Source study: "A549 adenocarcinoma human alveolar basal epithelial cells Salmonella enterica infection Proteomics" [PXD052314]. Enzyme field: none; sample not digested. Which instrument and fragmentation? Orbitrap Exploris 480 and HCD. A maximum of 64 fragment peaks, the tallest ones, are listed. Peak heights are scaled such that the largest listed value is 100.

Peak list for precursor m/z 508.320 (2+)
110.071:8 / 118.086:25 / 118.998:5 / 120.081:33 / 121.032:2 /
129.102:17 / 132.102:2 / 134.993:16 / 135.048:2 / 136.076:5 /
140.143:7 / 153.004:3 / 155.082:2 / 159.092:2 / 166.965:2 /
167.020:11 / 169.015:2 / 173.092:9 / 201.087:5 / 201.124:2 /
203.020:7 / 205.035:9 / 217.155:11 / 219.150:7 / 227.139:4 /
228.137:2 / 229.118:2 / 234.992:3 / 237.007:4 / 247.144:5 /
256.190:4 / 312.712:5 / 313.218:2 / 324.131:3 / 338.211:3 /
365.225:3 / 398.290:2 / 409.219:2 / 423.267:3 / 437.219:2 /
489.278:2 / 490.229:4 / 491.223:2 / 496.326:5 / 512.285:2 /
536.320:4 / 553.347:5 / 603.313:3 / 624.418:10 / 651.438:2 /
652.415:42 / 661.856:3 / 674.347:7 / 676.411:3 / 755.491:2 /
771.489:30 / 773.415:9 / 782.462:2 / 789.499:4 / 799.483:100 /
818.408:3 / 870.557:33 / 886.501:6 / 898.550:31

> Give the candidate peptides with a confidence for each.
(+42.01)-ALLRGVFVV
Est. probability: 99%
Runners-up: none close

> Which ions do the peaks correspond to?
y1 = 118.086; imm F = 120.081; y2 = 217.155; int. VF-CO = 219.150; b2 = 227.139; int. VF = 247.144; b4 = 496.326; b5-NH3 = 536.320; b5 = 553.347; a6 = 624.418; b6 = 652.415; y6 = 676.411; a7 = 771.489; b7-NH3 = 782.462; y7 = 789.499; b7 = 799.483; a8 = 870.557; b8 = 898.550

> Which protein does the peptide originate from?
3-ketoacyl-CoA thiolase, mitochondrial (ACAA2, P42765, Homo sapiens), residues 2 to 10.

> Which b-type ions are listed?
b2, b4, b5, b6, b7 and b8.

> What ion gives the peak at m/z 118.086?
The peak at m/z 118.086 is assigned to y1, which represents the last residue (V), charge 1+.